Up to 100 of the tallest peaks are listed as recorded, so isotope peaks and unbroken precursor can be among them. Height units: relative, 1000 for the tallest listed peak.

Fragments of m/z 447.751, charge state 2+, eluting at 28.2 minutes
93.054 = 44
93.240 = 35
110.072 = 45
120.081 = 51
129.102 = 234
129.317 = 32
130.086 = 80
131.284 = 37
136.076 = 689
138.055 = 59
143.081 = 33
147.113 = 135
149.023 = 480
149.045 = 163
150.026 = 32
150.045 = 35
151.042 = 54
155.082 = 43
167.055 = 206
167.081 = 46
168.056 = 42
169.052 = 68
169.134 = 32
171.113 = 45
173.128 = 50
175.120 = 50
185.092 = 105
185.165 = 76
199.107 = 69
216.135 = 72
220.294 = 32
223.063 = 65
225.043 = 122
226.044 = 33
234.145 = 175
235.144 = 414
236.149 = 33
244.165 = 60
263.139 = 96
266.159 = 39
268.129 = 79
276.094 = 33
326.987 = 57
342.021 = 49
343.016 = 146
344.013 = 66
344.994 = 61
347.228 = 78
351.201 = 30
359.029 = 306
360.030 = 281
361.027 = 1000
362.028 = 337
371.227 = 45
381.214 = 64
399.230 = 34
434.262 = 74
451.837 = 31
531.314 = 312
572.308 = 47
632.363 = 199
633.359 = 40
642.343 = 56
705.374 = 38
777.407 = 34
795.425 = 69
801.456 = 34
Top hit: VYTPSISK [high, 99%]
Modifications: none; Molecular formula: C41H67N9O13; Bonds covered: 7 of 7; Organism: Homo sapiens; Observed mass: 893.487 Da; Order not fixed by the main ion series: none
Labelled peaks:
| m/z | ion |
|---|---|
| 147.113 | y1 +K |
| 234.145 | y2 +S |
| 347.228 | y3 +I |
| 434.262 | y4 +S |
| 531.314 | y5 +P |
| 266.159 | y5(2+) |
| 632.363 | y6 +T |
| 795.425 | y7 +Y |
| 263.139 | b2 +VY |
| 129.102 | y1-18 |
| 130.086 | y1-17 |
| 216.135 | y2-18 |
| 777.407 | y7-18 |
| 235.144 | a2 |
| 136.076 | Imm-Y |
| 236.149 | a2 isotope |

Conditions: organism=Homo sapiens. The sample: strain: OSU-CLL; material: cells; treatment: alkyne-tagged analog 19; time: 2 h; extract: click-chemistry biotin azide streptavidin pull-down, tryptic digest. Protease for the digest: trypsin. Measured on Orbitrap Fusion Lumos (HCD).